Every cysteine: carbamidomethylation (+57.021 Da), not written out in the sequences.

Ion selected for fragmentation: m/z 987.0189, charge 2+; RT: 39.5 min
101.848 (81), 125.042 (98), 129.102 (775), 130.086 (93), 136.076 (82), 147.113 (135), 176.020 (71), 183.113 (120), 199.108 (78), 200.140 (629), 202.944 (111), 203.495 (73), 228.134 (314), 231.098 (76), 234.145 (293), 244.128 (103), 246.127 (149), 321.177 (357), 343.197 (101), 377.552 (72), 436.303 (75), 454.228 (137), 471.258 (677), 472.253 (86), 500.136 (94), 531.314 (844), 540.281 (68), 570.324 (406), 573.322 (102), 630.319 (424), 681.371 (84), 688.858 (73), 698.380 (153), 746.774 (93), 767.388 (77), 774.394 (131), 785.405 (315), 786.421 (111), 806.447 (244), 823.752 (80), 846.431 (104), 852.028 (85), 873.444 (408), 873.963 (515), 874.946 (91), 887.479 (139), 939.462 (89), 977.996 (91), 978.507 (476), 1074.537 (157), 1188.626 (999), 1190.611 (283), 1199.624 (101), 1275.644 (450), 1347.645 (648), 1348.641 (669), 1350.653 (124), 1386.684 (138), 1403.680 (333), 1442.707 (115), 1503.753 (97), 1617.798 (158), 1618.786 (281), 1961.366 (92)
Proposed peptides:
  NIKDVQSPGFLNEPLSSK, very high, 99%
Modified residues: none | Chemical formula: C87H141N23O29 | Precursor mass error: -1.7 ppm | Bond coverage: 12 of 17 | Species: Homo sapiens | Neutral mass: 1972.023 Da
Peak identities:
101.848 81 unassigned
125.042 98 unassigned
129.102 775 y1-H2O
130.086 93 y1-NH3
136.076 82 unassigned
147.113 135 y1
176.020 71 unassigned
183.113 120 unassigned
199.108 78 unassigned
200.140 629 a2
202.944 111 unassigned
203.495 73 unassigned
228.134 314 b2
231.098 76 unassigned
234.145 293 y2
244.128 103 int. KD
246.127 149 unassigned
321.177 357 y3
343.197 101 int. KDV
377.552 72 unassigned
436.303 75 unassigned
454.228 137 b4-NH3
471.258 677 b4
472.253 86 unassigned
500.136 94 unassigned
531.314 844 y5
540.281 68 unassigned
570.324 406 b5
573.322 102 unassigned
630.319 424 unassigned
681.371 84 unassigned
688.858 73 unassigned
698.380 153 b6
746.774 93 unassigned
767.388 77 unassigned
774.394 131 y7
785.405 315 b7
786.421 111 unassigned
806.447 244 unassigned
823.752 80 unassigned
846.431 104 unassigned
852.028 85 unassigned
873.444 408 y16++
873.963 515 unassigned
874.946 91 unassigned
887.479 139 y8
939.462 89 unassigned
977.996 91 precursor-H2O++
978.507 476 precursor-NH3++
1074.537 157 y10-NH3
1188.626 999 y11
1190.611 283 unassigned
1199.624 101 b11
1275.644 450 y12
1347.645 648 unassigned
1348.641 669 unassigned
1350.653 124 unassigned
1386.684 138 y13-NH3
1403.680 333 unassigned
1442.707 115 b13
1503.753 97 unassigned
1617.798 158 y15
1618.786 281 unassigned
1961.366 92 unassigned

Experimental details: Biological source: Homo sapiens. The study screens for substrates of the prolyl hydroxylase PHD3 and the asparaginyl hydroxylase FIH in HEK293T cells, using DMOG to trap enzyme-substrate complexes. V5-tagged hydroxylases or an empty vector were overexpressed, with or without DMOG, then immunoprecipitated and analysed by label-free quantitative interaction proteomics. Experimental condition: strain: HEK293T; medium: DMEM with 10% fetal calf serum and 2 mM glutamine; method: Q Exactive, HCD, label-free. The proteins had been digested by trypsin. Peptide fragmentation: HCD.